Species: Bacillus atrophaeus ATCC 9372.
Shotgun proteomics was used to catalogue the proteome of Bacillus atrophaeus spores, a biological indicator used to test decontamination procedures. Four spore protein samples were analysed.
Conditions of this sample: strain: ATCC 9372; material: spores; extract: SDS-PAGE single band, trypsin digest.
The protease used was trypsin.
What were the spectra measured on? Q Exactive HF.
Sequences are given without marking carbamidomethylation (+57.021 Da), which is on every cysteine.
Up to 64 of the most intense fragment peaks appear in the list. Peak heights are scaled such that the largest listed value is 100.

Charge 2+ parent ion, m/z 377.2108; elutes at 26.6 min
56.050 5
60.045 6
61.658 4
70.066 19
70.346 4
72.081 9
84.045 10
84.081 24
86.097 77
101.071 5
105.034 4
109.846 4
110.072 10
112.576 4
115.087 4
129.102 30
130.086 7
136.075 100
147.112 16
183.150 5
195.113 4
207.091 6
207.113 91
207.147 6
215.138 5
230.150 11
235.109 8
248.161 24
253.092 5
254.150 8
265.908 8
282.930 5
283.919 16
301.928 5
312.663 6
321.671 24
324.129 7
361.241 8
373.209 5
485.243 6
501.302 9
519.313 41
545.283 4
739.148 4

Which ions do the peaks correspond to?
147.112 is y1, 248.161 is y2, 361.241 is y3, 519.313 is y5, 235.109 is b2, 129.102 is y1-H2O, 130.086 is y1-NH3, 230.150 is y2-H2O, 501.302 is y5-H2O, 207.113 is a2, 215.138 is int(TL), 373.209 is int(GTLT), 84.081 is immonium K-NH3, 86.097 is immonium L/I, 136.075 is immonium Y

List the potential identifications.
- AYGTLTK | 98%

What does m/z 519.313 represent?
m/z 519.313: y5, the last 5 residues (GTLTK), charge 1+.

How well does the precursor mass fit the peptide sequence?
The calculated value is m/z 377.2107, and the resulting error is +0.3 ppm.

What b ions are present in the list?
b2.

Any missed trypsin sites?
None were missed.